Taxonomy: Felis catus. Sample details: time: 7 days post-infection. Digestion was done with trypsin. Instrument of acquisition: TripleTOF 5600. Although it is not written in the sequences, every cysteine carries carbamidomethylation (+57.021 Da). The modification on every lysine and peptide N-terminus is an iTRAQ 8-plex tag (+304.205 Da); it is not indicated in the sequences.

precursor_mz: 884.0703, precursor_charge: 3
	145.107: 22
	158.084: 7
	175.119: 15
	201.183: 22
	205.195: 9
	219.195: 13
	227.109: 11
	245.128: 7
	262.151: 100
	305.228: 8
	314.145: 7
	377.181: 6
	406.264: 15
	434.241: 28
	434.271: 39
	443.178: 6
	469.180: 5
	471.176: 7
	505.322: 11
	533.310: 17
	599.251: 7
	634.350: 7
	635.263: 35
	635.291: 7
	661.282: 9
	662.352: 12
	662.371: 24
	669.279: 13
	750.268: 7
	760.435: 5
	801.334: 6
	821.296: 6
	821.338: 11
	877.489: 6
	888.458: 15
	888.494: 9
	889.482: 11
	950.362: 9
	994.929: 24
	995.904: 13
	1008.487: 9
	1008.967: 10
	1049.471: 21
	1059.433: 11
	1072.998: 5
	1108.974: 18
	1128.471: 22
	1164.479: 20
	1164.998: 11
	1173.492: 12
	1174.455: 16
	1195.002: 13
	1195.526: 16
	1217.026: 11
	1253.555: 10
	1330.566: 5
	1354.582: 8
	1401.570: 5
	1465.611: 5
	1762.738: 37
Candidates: {"EVEPEPTEDRDVEADEEDSR": "secure, 99%"}
Modifications: only the fixed ones | Chemical formula: C100[13C]7H168N29[15N]O48 | Precursor error: +2.2 ppm | Intensity explained: 44% | Cleavages seen: 12 of 19 | Organism: Felis catus | Observed mass: 2649.189 Da | Order taken from the database: P4-E5, P6-R10, D11-V12, A14-D15
Marked peaks:
- y1, 175.119
- y2, 262.151
- y3, 377.181
- y5, 635.263
- y7, 821.338
- y8, 950.362
- y10, 1164.479
- y15, 1762.738
- y17++, 994.929
- y18++, 1059.433
- y19++, 1108.974
- b3, 662.371
- b5, 888.458
- b15++, 1008.487
- b16++, 1072.998
- y2-NH3, 245.128
- a1, 406.264
- a2, 505.322
- int PTED, 443.178